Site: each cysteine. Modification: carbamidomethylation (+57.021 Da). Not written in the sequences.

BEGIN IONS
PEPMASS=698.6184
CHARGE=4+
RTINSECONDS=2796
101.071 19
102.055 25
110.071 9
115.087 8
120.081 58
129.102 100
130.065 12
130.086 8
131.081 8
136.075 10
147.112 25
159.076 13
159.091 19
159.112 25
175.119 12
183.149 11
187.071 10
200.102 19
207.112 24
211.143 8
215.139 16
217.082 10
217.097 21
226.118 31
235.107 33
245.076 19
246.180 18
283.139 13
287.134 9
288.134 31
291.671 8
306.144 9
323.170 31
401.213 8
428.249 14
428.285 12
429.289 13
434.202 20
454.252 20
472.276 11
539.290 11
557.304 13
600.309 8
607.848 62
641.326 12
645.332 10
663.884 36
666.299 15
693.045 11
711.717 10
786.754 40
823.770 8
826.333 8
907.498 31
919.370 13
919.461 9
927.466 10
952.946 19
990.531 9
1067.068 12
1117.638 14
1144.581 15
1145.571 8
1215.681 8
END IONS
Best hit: FSAQPQGPPPAKGEGGAPPLPPREPPSK (0.90)
PTMs: none
Theoretical neutral mass: 2790.4453 Da
Bonds covered: 9 of 27
Species: Homo sapiens
Order not fixed by the main ion series: F1-S2, P5-Q6, G7-A17, P19-L20, P21-E24, P25-S27
Peak annotations:
129.102 y1-H2O+
607.848 y11++
120.081 imm(F)
786.754 y24+++
235.107 b2+
907.498 y8+
226.118 int(GAP)
323.170 int(GAPP)
288.134 b3-H2O+
147.112 y1+
102.055 imm(E)
207.112 a2+
217.097 b2-H2O+
434.202 b4+
454.252 y8++
101.071 imm(Q)
428.249 y4+
1117.638 y10+
283.139 int(PQG)
1067.068 y22++
711.717 y22+++
306.144 b3+
287.134 int(SAQ)
130.086 y1-NH3+

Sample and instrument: Source species: Homo sapiens. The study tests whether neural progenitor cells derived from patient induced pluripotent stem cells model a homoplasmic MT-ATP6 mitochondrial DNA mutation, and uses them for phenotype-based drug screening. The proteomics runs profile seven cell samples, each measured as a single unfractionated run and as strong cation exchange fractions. Conditions of this sample: method: strong cation exchange fractionation; extract: strong cation exchange peptide fraction; fraction: SCX fraction 5. The protease here was trypsin. Fragmentation was done with HCD.